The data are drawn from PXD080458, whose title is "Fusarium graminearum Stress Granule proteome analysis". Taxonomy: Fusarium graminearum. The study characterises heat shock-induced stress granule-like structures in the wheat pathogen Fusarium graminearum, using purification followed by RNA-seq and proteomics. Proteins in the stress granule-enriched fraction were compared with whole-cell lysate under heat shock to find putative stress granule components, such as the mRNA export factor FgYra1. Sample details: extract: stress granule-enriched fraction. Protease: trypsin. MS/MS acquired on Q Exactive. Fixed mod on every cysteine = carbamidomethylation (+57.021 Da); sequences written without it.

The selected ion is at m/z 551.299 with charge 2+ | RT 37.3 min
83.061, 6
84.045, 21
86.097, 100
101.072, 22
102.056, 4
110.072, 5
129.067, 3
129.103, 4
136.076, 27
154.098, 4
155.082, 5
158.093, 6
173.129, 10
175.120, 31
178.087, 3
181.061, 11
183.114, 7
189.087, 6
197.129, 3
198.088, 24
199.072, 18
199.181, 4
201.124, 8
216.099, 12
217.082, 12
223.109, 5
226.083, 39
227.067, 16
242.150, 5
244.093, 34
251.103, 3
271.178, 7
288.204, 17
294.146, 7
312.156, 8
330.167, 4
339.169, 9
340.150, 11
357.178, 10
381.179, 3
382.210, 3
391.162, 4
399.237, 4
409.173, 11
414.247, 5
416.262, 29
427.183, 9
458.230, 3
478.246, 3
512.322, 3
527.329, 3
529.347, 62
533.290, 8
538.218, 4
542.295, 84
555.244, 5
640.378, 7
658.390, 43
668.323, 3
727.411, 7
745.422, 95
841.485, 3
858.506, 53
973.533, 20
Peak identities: 175.120 is y1 +R, 288.204 is y2 +L, 416.262 is y3 +Q, 529.347 is y4 +L, 658.390 is y5 +E, 745.422 is y6 +S, 858.506 is y7 +L, 973.533 is y8 +D, 244.093 is b2 +QD, 357.178 is b3 +L, 158.093 is y1-NH3, 271.178 is y2-NH3, 399.237 is y3-NH3, 512.322 is y4-NH3, 640.378 is y5-H2O, 727.411 is y6-H2O, 841.485 is y7-NH3, 226.083 is b2-H2O, 227.067 is b2-NH3, 339.169 is b3-H2O, 340.150 is b3-NH3, 427.183 is b4-NH3, 555.244 is b5-H2O, 668.323 is b6-H2O, 101.072 is a1, 216.099 is a2, 542.295 is p-H2O(2+), 173.129 is LS-CO internal, 183.114 is LS-H2O internal, 189.087 is SE-CO internal, 199.072 is SE-H2O internal, 201.124 is LS internal, 217.082 is SE internal, 242.150 is LQ internal, 312.156 is LSE-H2O internal, 330.167 is LSE internal, 84.045 is E-H2O immonium, 86.097 is L/I immonium, 102.056 is E immonium
Interpretation: QDLSELQLR (0.99)
PTMs: none; Elemental formula: C46H80N14O17; Bond coverage: 8 of 8; Protein's organism: Gibberella zeae; Measured neutral mass: 1100.583 Da; Stretches of unproven order: none